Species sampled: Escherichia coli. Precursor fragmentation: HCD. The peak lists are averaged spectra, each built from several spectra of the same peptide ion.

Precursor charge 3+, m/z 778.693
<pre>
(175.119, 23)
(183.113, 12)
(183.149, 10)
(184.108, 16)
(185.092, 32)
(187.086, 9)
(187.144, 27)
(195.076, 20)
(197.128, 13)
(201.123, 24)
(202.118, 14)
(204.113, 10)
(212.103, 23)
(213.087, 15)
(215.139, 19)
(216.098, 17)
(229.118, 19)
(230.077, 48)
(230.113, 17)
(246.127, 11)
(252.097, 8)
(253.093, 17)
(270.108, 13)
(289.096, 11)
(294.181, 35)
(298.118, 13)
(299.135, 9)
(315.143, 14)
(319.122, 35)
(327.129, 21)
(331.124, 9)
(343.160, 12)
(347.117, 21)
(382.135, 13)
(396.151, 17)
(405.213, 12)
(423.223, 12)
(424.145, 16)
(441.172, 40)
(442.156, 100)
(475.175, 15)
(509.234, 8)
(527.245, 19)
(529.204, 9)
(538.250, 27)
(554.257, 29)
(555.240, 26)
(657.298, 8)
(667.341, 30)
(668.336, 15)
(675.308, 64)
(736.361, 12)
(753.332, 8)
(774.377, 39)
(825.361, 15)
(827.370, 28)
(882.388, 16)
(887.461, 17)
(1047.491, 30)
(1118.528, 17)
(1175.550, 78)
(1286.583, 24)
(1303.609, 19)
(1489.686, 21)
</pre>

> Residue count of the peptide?
Its length is 20 residues.

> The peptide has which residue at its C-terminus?
K (lysine).

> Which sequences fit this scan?
QTGGDILC[Carbamidomethyl]WQGAC[Carbamidomethyl]IVHDEFK
Match confidence: 0.99
Lower-ranked matches: -

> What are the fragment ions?
201.123: internal DI-CO
202.118: a2
212.103: b2-H2O
213.087: b2-NH3
216.098: internal TGG
229.118: internal DI
230.077: internal GGD
230.113: b2
253.093: internal HD
270.108: b3-NH3
289.096: internal GAC[Carbamidomethyl]
294.181: y2
315.143: internal WQ
319.122: internal C[Carbamidomethyl]W-CO
327.129: b4-NH3
331.124: internal TGGD
343.160: internal GGDI
347.117: internal C[Carbamidomethyl]W
382.135: internal HDE
405.213: y3-H2O
423.223: y3
441.172: b5-H2O
442.156: b5-NH3
475.175: internal C[Carbamidomethyl]WQ
529.204: internal HDEF
538.250: y4
554.257: b6-H2O
555.240: b6-NH3
657.298: y5-H2O
667.341: b7-H2O
668.336: b7-H2O isotope
675.308: y5
774.377: y6
825.361: y13^2
827.370: b8-H2O
887.461: y7
1047.491: y8
1118.528: y9
1175.550: y10
1286.583: y11-NH3
1303.609: y11
1489.686: y12

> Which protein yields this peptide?
Quinolinate synthase (nadA, P11458), residues 188 to 207.